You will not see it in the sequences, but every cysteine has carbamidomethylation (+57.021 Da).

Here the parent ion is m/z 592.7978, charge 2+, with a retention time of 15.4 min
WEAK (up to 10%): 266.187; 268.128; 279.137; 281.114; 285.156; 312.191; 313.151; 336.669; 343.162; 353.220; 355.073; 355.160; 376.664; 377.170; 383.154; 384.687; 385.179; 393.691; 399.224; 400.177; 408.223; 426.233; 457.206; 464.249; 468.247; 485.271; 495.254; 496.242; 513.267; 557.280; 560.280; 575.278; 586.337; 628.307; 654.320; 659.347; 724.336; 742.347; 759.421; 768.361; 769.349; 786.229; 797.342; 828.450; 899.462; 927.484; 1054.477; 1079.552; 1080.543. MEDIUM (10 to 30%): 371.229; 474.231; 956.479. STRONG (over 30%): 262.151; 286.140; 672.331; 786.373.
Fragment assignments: y2 +SR = 262.15; y4 +PD = 474.23; y5 +T = 575.28; y6 +P = 672.33; y6²⁺ = 336.67; y7 +N = 786.37; y7²⁺ = 393.69; y8 +I = 899.46; y9 +G = 956.48; b3 +DLG = 286.14; b4 +I = 399.22; b5 +N = 513.27; y4-NH3 = 457.21; y5-H2O²⁺ = 279.14; y6-H2O = 654.32; y7-H2O = 768.36; y7-NH3 = 769.35; y7-H2O²⁺ = 384.69; y7-NH3²⁺ = 385.18; b3-H2O = 268.13; b5-H2O = 495.25; b5-NH3 = 496.24; a4 = 371.23; a5 = 485.27; internal GIN = 285.16; internal NPT = 313.15; internal INPT = 426.23
Assignment: DLGINPTPDSR
How sure: almost certain, 99%
Modified residues: none | Formula: C49H81N15O19 | Calculated mass: 1183.5833 Da | Error: -1.9 ppm | Matched intensity: 87% | Backbone bonds with an ion: 7 of 10 | Taxon: Myxococcus xanthus | Neutral mass: 1183.581 Da

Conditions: The sample was sourced from Myxococcus xanthus. The study asks how the diguanylate cyclase DmxA is recruited to the cell division site in Myxococcus xanthus and how its cytokinesis-timed c-di-GMP burst yields phenotypically similar daughter cells. Proximity labelling with miniTurbo-tagged baits (DmxA, FtsK) versus an sfGFP-miniTurbo control was used in cephalexin-treated cells to find divisome partners. Conditions of this sample: material: cells; treatment: biotin 100 µM and cephalexin 35 µg/ml; time: 4 h; medium: 1% CTT liquid medium; extract: streptavidin enrichment of biotinylated proteins, on-bead tryptic digest. The proteins had been digested by trypsin. Fragmentation was carried out by HCD, with Orbitrap Exploris 480 as the instrument.